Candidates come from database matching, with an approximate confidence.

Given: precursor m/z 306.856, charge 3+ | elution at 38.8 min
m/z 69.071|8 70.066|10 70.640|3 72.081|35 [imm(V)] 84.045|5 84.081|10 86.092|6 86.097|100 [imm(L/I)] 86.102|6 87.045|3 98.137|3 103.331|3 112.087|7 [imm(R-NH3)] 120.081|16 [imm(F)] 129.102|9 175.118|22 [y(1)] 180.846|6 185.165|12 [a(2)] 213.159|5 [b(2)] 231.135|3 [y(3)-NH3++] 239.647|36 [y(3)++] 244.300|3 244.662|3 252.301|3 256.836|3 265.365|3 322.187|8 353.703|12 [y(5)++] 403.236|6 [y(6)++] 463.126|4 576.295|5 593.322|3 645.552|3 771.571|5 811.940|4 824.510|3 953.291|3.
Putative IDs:
1. IVLDFRR [near certain]
Elemental formula: C42H71N13O10
From protein: Galectin-3 (Lgals3, P16110)
Location: 159-165
Precursor neutral mass: 917.546 Da
Residues the ladder does not order: L3-D4, F5-R6

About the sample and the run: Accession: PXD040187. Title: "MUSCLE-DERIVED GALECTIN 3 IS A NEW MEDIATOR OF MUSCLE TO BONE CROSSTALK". Derived from Mus musculus. Enzyme: trypsin. Spectra from Q Exactive.